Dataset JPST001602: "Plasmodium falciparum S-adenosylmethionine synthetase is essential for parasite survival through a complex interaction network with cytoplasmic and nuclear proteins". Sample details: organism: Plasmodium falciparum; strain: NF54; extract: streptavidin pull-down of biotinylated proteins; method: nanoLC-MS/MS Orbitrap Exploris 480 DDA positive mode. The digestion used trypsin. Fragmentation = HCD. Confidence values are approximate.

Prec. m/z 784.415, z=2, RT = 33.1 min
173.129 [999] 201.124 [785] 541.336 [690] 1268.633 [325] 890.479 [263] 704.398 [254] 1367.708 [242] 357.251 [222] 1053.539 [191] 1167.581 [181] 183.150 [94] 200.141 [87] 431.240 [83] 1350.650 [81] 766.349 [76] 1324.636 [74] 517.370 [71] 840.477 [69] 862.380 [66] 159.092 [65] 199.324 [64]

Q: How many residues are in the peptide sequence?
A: Length: 13 residues.

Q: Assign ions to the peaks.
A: 357.25: y3 +PIK; 541.34: y5 +PS; 704.40: y6 +Y; 890.48: y7 +W; 1053.54: y8 +Y; 1167.58: y9 +N; 1268.63: y10 +T; 1367.71: y11 +V; 201.12: b2 +TV; 173.13: a2; 159.09: W immonium

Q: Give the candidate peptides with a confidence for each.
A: TVVTNYWYPSPIK
Reliability: secure, 99%

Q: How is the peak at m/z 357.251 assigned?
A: m/z 357.251 is y3: the last 3 residues (PIK), charge 1+.

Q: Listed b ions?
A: b2.

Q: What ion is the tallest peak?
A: The peak at m/z 173.129 comes from a2, that is, the first 2 residues (TV), charge 1+, minus CO.